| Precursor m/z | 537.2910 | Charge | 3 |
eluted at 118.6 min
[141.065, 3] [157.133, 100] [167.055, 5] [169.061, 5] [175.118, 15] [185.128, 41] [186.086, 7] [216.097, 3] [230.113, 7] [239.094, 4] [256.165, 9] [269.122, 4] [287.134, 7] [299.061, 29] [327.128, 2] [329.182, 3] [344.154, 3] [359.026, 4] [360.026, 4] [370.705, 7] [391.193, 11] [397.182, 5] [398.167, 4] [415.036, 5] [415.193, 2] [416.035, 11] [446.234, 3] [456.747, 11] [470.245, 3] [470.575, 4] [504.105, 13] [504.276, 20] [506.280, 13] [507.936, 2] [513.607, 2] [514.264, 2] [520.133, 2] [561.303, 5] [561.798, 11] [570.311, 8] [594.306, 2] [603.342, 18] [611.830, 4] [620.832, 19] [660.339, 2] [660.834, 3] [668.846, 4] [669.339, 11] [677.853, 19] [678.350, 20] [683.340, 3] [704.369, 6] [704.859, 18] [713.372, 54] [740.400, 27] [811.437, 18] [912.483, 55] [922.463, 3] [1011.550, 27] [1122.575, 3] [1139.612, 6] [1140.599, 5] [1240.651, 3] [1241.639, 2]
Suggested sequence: ALANTQVTAHVITDR
How sure: confident
Alternatives: none close
Modifications: none; Molecular formula: C68H116N22O23; Monoisotopic mass: 1608.8584 Da; Error: -4.5 ppm; Intensity explained: 82%; Cleavages seen: 12 of 14; Organism: Methanococcus maripaludis; Residues whose order the peaks leave open: A1-L2, T13-D14
Fragment matches: 157.133 a2, 175.118 y1, 185.128 b2, 186.086 int AN, 216.097 int NT, 230.113 int TQ, 256.165 b3, 269.122 int ANT-H2O, 287.134 int ANT, 329.182 int TQV, 344.154 int NTQ, 370.705 y6 2+, 391.193 y3, 415.193 int ANTQ, 456.747 y8 2+, 504.276 y4, 506.280 y9 2+, 561.303 y10-H2O 2+, 561.798 y10-NH3 2+, 570.311 y10 2+, 603.342 y5, 611.830 y11-H2O 2+, 620.832 y11 2+, 668.846 y12-H2O 2+, 669.339 y12-NH3 2+, 677.853 y12 2+, 678.350 y12 2+ isotope, 704.369 y13-H2O 2+, 704.859 y13-NH3 2+, 713.372 y13 2+, 740.400 y6, 811.437 y7, 912.483 y8, 1011.550 y9, 1122.575 y10-NH3, 1139.612 y10, 1240.651 y11

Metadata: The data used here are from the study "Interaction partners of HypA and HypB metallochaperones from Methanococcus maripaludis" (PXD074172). The biological source of the sample is Methanococcus maripaludis. Experimental condition: material: Strep-Tactin affinity-purified protein complexes. The peptides result from digestion with trypsin. Note that the instrument was Orbitrap Fusion Lumos.